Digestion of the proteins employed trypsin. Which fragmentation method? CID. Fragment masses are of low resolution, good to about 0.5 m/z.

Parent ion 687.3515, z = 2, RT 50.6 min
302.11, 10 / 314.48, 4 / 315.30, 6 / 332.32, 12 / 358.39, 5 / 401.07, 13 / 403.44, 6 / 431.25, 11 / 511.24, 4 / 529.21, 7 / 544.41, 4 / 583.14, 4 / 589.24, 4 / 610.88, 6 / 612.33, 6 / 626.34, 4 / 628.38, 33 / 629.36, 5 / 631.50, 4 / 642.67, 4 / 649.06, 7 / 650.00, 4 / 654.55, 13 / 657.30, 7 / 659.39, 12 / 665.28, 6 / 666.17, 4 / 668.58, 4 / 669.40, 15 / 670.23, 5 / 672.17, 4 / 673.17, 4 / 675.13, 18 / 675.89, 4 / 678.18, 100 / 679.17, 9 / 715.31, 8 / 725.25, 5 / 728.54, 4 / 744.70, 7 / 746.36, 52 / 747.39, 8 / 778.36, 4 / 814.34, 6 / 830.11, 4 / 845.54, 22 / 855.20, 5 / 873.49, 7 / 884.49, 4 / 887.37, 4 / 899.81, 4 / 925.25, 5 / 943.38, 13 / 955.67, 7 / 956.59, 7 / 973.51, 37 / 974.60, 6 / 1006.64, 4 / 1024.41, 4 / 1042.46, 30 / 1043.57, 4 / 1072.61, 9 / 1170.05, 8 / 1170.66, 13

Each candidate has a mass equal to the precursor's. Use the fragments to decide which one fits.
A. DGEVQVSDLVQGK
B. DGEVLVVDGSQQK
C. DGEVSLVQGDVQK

The answer is A.

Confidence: very strong, 99%
Explained peaks:
302.11  b3
332.32  y3
401.07  b4
431.25  y4
511.24  b5-H2O
529.21  b5
544.41  y5
628.38  b6
629.36  b6+i
659.39  y6
678.18  prec-H2O²⁺
715.31  b7
746.36  y7
747.39  y7+i
845.54  y8
943.38  b9
973.51  y9
974.60  y9+i
1024.41  b10-H2O
1042.46  b10
1043.57  b10+i
1072.61  y10
1170.66  b11